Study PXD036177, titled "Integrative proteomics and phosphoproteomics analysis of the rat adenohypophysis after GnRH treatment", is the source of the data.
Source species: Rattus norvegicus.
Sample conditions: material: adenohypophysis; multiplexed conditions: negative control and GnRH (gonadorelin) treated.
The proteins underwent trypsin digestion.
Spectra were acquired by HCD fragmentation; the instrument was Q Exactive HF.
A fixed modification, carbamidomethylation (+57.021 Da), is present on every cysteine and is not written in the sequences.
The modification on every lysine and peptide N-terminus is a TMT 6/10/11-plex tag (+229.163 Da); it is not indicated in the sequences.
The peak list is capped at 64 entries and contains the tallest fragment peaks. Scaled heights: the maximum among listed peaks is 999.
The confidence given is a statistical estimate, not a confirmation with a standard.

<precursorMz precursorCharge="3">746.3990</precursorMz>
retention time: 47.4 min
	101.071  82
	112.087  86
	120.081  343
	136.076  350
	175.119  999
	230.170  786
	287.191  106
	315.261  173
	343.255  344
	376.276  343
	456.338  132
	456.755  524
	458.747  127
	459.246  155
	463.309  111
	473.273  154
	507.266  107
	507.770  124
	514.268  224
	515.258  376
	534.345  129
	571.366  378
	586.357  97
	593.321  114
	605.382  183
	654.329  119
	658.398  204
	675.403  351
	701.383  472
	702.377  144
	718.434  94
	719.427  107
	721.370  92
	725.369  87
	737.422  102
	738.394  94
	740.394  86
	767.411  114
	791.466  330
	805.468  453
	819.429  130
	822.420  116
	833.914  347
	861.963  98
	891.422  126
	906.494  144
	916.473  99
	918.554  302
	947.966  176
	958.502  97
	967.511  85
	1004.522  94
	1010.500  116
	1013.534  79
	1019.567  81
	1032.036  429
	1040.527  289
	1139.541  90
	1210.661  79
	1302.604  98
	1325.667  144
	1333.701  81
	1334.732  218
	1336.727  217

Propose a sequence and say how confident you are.
1. LLDSFIYEDQIRPQDR 99%

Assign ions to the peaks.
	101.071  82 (imm(Q))
	112.087  86 (imm(R-NH3))
	120.081  343 (imm(F))
	136.076  350 (imm(Y))
	175.119  999 (y1+)
	230.170  786 (cleaved tag)
	287.191  106 (?)
	315.261  173 (a1+)
	343.255  344 (b1+)
	376.276  343 (?)
	456.338  132 (b2+)
	456.755  524 (y7++)
	458.747  127 (?)
	459.246  155 (?)
	463.309  111 (?)
	473.273  154 (?)
	507.266  107 (?)
	507.770  124 (?)
	514.268  224 (y8++)
	515.258  376 (y4+)
	534.345  129 (?)
	571.366  378 (b3+)
	586.357  97 (?)
	593.321  114 (?)
	605.382  183 (?)
	654.329  119 (y5-NH3+)
	658.398  204 (b4+)
	675.403  351 (?)
	701.383  472 (?)
	702.377  144 (?)
	718.434  94 (?)
	719.427  107 (?)
	721.370  92 (?)
	725.369  87 (?)
	737.422  102 (?)
	738.394  94 (?)
	740.394  86 (prec-H2O+++)
	767.411  114 (y6-NH3+)
	791.466  330 (?)
	805.468  453 (b5+)
	819.429  130 (?)
	822.420  116 (?)
	833.914  347 (y13++)
	861.963  98 (b12++)
	891.422  126 (y14++)
	906.494  144 (?)
	916.473  99 (?)
	918.554  302 (b6+)
	947.966  176 (y15++)
	958.502  97 (?)
	967.511  85 (?)
	1004.522  94 (?)
	1010.500  116 (y8-NH3+)
	1013.534  79 (?)
	1019.567  81 (?)
	1032.036  429 (b15++)
	1040.527  289 (?)
	1139.541  90 (y9-NH3+)
	1210.661  79 (b8+)
	1302.604  98 (y10-NH3+)
	1325.667  144 (?)
	1333.701  81 (?)
	1334.732  218 (?)
	1336.727  217 (?)